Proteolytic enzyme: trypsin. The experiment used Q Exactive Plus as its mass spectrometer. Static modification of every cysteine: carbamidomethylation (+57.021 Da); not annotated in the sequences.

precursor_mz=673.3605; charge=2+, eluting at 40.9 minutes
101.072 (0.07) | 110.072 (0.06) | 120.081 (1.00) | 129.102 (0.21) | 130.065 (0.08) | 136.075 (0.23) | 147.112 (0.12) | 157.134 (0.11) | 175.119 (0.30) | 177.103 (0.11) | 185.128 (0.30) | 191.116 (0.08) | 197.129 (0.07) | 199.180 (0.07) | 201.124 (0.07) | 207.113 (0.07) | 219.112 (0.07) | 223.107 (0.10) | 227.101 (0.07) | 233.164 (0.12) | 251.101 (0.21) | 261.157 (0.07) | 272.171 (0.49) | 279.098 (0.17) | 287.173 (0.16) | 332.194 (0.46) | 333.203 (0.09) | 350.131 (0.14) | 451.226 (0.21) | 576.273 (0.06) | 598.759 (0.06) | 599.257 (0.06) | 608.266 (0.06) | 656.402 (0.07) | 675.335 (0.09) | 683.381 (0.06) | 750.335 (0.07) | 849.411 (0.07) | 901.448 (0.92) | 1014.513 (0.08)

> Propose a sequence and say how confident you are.
LAFLPEVQSADR 99%

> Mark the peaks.
101.07 → immonium Q
120.08 → immonium F
157.13 → a2
175.12 → y1
185.13 → b2
191.12 → int(AF-CO)
219.11 → int(AF)
227.10 → int(PE)
233.16 → int(FL-CO)
261.16 → int(FL)
332.19 → b3
451.23 → y8++
576.27 → y5
675.34 → y6
901.45 → y8
1014.51 → y9

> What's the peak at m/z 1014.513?
m/z 1014.513 is y9: the last 9 residues (LPEVQSADR), charge 1+.